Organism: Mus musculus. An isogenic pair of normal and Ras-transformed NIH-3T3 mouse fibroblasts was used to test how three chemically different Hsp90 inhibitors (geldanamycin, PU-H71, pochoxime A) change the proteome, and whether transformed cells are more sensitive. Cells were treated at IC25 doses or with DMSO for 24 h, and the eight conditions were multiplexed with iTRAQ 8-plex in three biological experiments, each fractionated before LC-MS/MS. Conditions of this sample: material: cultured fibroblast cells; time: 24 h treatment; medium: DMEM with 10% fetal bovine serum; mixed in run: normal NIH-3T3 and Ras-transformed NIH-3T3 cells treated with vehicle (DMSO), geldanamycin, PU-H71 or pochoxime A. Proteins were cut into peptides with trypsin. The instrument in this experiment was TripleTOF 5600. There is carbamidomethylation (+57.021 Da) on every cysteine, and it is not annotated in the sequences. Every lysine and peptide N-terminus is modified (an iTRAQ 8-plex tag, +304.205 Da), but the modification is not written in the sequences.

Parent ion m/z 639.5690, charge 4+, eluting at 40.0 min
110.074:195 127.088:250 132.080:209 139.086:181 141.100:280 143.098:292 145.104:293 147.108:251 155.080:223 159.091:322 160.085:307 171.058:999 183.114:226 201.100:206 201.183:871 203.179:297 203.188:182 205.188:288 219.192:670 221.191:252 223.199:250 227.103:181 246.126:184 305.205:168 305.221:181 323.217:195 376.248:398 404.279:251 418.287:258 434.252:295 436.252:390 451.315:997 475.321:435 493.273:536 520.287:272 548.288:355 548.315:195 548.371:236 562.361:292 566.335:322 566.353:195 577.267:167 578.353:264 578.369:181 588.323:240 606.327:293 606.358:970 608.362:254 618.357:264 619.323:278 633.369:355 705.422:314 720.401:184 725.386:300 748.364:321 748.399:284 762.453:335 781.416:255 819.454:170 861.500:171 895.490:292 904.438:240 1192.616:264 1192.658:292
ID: ENAEVSWDQPAEGLHNWIR
Assignment confidence: fairly confident
Molecular formula: C106[13C]7H167N32[15N]O35
Monoisotopic mass: 2554.2508 Da
From protein: Mitochondrial 10-formyltetrahydrofolate dehydrogenase (Aldh1l2, Q8K009)
Species: Mus musculus
Fragment annotation: 588.323 (y4); 725.386 (y5); 895.490 (y7); 1192.616 (y10); 904.438 (y15^2+); 434.252 (b1); 548.288 (b2); 619.323 (b3); 748.364 (b4); 110.074 (H immonium); 159.091 (W immonium)